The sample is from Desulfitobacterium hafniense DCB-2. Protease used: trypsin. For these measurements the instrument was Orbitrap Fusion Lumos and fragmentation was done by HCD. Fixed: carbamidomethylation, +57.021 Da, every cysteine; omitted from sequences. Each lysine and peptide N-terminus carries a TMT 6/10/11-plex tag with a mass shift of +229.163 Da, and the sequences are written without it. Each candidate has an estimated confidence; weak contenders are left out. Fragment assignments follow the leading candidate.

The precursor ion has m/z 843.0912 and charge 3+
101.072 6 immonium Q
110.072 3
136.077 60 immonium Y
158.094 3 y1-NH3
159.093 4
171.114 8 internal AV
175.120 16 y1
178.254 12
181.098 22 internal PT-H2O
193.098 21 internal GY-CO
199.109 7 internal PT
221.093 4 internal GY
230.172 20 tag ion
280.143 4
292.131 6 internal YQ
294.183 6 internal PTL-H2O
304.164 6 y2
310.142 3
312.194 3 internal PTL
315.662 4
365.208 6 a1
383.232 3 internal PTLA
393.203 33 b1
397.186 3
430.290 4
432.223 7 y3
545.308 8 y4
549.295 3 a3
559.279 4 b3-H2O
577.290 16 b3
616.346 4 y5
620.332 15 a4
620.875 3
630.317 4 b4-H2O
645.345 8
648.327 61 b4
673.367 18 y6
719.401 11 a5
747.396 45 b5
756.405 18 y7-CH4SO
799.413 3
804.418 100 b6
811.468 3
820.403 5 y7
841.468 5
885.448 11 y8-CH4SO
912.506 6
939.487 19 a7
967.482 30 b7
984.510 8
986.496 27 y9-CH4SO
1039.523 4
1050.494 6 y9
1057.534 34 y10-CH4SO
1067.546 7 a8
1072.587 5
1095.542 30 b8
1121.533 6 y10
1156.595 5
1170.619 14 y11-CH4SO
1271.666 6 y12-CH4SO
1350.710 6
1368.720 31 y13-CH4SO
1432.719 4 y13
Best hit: M[Dioxidation]PSAVGYQPTLATEM[Oxidation]GALQER, probable, 90%
Modifications: dioxidation on M1 and oxidation on M15
Calculated monoisotopic mass: 2526.2297 Da
Explained intensity: 89%
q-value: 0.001
Organism: Desulfitobacterium hafniense
Neutral mass: 2526.252 Da